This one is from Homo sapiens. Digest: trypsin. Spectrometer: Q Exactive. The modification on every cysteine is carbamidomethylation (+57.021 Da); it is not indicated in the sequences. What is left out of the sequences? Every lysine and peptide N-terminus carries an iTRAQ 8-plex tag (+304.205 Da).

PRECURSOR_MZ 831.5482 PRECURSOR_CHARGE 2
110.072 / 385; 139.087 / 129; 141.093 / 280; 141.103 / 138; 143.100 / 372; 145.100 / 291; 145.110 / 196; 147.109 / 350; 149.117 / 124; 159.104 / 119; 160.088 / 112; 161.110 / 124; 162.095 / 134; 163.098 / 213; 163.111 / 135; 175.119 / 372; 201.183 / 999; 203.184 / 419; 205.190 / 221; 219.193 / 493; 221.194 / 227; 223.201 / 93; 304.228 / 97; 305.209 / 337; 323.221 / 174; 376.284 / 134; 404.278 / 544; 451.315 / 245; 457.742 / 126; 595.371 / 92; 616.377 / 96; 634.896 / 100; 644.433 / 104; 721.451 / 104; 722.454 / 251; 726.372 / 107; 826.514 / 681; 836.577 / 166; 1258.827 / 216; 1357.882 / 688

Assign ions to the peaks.
  175.119 y1 +R
  616.377 y5
  826.514 y7 +PL
  404.278 b1 +V
  836.577 b2 +K
  644.433 b6²⁺
  376.284 a1

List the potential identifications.
* VKPLLQVTR [firm, 99%]

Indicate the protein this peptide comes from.
Myosin-10 (MYH10, P35580), residues 841 to 849; number of other genes with the same peptide: 2.

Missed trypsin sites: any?
Count: 0.

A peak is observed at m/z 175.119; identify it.
The signal at m/z 175.119 is annotated y1: the last residue (R), charge 1+.

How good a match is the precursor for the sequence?
That is an error of +0.3 ppm, since the calculated m/z is 831.5479.